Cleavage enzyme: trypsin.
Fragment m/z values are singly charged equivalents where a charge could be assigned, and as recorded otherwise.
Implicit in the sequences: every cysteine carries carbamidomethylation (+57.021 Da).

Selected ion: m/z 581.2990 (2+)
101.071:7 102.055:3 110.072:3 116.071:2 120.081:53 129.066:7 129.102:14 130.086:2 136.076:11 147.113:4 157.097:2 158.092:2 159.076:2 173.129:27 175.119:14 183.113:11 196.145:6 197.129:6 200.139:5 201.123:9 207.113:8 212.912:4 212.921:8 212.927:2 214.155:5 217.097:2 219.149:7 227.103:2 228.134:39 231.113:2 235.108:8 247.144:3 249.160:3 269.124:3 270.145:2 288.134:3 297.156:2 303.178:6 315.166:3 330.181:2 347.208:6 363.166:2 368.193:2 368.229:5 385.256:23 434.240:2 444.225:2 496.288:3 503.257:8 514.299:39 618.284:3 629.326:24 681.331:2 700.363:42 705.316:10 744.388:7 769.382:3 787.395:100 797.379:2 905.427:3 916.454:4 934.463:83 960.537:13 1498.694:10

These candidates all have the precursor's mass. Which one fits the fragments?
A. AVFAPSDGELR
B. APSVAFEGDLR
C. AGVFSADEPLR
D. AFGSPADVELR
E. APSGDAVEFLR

Candidate C: AGVFSADEPLR. How many b and y ions match? 1 for A, 1 for B, 10 for C, 2 for D and 1 for E.

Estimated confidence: firm
Peak identities: 175.12 is y1, 385.26 is y3, 514.30 is y4, 629.33 is y5, 315.17 is y5(2+), 700.36 is y6, 787.40 is y7, 934.46 is y8, 129.07 is b2, 228.13 is b3, 158.09 is y1-NH3, 368.23 is y3-NH3, 496.29 is y4-H2O, 769.38 is y7-H2O, 916.45 is y8-H2O, 444.23 is b5-H2O, 101.07 is a2, 200.14 is a3, 129.10 is internal GV-CO, 157.10 is internal GV, 159.08 is internal SA, 207.11 is internal FS-CO, 217.10 is internal FS-H2O, 219.15 is internal VF-CO, 227.10 is internal EP, 235.11 is internal FS, 247.14 is internal VF, 102.06 is Imm-E, 120.08 is Imm-F